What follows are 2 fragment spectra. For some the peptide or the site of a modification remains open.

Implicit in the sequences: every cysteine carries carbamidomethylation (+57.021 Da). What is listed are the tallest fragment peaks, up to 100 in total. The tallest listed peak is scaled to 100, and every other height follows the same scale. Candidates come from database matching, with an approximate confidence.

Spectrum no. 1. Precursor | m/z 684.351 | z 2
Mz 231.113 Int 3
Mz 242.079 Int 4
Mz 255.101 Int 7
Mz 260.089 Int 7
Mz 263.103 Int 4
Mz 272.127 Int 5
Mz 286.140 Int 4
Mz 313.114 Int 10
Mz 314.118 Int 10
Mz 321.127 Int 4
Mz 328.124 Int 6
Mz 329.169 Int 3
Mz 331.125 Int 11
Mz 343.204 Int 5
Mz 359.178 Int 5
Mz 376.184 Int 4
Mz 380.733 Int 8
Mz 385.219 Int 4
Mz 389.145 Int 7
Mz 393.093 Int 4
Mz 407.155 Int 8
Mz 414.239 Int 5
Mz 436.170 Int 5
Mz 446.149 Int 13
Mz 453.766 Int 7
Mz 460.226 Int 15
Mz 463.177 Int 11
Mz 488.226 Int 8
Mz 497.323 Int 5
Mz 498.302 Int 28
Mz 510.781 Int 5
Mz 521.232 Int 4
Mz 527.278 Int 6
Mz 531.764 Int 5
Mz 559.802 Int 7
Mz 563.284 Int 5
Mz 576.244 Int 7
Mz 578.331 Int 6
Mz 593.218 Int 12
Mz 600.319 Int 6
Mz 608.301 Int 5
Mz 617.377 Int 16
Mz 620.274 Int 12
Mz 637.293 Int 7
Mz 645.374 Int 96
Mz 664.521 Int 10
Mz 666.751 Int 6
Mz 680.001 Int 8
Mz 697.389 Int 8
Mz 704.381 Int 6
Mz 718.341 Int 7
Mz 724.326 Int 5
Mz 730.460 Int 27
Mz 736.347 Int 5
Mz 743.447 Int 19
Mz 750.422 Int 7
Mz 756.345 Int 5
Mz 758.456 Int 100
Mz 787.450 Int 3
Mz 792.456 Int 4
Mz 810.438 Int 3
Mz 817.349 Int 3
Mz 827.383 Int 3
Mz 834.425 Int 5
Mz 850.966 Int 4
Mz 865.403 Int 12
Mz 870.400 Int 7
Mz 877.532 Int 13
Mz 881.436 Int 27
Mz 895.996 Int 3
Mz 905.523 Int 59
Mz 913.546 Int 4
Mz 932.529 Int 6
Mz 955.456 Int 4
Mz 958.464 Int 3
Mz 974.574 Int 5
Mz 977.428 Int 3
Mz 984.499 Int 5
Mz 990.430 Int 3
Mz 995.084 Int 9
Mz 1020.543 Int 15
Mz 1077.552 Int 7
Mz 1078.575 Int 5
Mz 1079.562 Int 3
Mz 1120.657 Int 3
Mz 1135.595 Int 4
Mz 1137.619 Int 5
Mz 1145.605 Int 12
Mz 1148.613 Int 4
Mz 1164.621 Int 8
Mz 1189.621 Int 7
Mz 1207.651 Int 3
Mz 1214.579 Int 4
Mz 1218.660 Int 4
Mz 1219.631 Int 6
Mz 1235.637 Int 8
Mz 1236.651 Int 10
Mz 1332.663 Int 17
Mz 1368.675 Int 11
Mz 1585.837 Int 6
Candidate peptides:
#1 RDILFLFDGSAN 0.99
Mods: none; Theoretical neutral mass: 1366.6881 Da; Protein's organism: Homo sapiens; Order not shown by the fragments: R1-I3, G9-S10
Identified fragments: 242.079 -> DGS-H2O internal, 260.089 -> DGS internal, 263.103 -> FD internal, 331.125 -> y4-NH3, 376.184 -> LFD internal, 385.219 -> b3, 407.155 -> FDGS internal, 446.149 -> y5-NH3, 463.177 -> y5, 498.302 -> b4, 510.781 -> b8²⁺, 593.218 -> y6-NH3, 617.377 -> a5, 645.374 -> b5, 730.460 -> a6, 758.456 -> b6, 870.400 -> y8, 877.532 -> a7, 905.523 -> b7, 1020.543 -> b8, 1078.575 -> y10-H2O, 1164.621 -> b10, 1207.651 -> a11, 1235.637 -> b11, 1236.651 -> b11 M+1

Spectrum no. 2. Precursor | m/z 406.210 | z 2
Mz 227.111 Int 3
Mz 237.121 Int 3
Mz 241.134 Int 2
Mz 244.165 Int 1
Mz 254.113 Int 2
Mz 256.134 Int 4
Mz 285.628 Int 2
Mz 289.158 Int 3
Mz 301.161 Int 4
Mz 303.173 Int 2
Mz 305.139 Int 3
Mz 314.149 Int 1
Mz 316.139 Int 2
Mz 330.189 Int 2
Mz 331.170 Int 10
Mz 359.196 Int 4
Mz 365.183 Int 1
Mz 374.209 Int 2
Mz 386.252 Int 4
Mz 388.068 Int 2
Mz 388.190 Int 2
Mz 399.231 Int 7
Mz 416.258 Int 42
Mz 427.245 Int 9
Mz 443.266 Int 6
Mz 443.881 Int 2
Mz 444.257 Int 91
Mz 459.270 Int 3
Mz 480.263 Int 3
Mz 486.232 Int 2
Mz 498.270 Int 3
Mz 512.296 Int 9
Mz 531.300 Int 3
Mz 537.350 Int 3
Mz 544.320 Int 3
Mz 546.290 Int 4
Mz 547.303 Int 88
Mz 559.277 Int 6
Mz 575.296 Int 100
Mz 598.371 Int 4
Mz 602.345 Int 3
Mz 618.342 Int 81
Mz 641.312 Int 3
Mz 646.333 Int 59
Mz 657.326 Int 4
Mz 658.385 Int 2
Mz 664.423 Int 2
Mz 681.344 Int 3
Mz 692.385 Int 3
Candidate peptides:
#1 RSSIMAF 0.75
Identified fragments: 227.111 -> b2-NH3, 237.121 -> y2, 303.173 -> a3, 314.149 -> b3-NH3, 331.170 -> b3, 416.258 -> a4, 444.257 -> b4, 547.303 -> a5, 575.296 -> b5, 618.342 -> a6, 646.333 -> b6

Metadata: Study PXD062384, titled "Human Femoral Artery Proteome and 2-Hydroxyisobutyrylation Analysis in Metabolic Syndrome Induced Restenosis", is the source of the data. Source organism: Homo sapiens. Peptides were generated by digestion with trypsin. Instrument used: timsTOF Pro. Fragment m/z values are singly charged equivalents where a charge could be assigned, and as recorded otherwise.